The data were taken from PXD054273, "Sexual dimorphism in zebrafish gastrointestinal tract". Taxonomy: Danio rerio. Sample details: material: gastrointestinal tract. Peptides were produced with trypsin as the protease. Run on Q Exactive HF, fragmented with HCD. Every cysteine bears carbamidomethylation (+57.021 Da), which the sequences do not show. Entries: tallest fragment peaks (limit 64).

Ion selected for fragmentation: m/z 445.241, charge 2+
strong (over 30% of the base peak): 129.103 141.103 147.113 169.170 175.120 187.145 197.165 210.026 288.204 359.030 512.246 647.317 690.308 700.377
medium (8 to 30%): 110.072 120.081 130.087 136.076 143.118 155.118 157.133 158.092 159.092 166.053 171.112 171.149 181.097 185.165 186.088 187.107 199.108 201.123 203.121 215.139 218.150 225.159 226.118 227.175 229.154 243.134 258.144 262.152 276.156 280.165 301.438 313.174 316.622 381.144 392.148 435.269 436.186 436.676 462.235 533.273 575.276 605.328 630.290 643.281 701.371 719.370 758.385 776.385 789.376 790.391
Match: VANTLESR, probability 90%
Elemental formula: C36H64N12O14
Matched intensity: 10%
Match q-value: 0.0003
Protein match: V-type proton ATPase subunit E 1 (atp6v1e1b, Q8JHH4)
Taxon: Danio rerio
Fragment annotation: a2 at 143.118, y1-NH3 at 158.092, b2 at 171.112, y1 at 175.120, y2 at 262.152, y5 at 605.328, y6 at 719.370